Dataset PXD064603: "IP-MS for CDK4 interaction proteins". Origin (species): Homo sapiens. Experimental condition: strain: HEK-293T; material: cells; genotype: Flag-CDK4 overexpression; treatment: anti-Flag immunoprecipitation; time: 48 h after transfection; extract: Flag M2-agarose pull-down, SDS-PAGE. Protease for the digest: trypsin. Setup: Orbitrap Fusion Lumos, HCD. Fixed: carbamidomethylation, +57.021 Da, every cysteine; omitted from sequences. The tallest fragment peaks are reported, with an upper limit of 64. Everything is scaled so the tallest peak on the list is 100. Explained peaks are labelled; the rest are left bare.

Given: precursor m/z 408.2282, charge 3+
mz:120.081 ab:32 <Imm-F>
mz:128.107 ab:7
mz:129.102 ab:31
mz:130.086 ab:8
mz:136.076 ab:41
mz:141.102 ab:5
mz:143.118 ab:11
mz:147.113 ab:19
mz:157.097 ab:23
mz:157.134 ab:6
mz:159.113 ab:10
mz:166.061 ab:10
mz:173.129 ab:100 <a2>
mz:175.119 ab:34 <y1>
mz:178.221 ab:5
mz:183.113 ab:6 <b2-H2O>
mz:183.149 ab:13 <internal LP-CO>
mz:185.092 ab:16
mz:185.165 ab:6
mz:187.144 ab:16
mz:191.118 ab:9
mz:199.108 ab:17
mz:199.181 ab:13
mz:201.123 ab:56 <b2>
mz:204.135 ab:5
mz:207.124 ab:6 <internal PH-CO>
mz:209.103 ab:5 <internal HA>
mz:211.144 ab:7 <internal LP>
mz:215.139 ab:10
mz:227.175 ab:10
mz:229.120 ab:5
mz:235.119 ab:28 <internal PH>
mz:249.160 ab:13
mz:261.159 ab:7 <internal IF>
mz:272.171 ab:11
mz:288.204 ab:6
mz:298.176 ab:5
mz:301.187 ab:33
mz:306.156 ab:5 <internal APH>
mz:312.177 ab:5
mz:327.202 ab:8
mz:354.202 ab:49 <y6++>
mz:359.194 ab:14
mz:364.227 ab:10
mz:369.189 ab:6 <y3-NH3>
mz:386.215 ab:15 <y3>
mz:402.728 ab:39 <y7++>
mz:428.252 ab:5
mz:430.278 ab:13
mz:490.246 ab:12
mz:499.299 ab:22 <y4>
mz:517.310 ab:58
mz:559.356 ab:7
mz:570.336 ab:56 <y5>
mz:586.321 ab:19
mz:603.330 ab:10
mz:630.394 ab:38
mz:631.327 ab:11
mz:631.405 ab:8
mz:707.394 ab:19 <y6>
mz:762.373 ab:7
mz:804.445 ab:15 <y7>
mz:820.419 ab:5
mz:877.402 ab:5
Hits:
1) SIFAPHALPNR: 99%
Monoisotopic mass: 1221.6618 Da | Precursor mass error: +0.8 ppm | Share of listed intensity explained: 47% | Bond coverage: 7 of 10 | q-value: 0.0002 | Source protein: Palmitoyltransferase ZDHHC8 (ZDHHC8, Q9ULC8) | Measured neutral mass: 1221.663 Da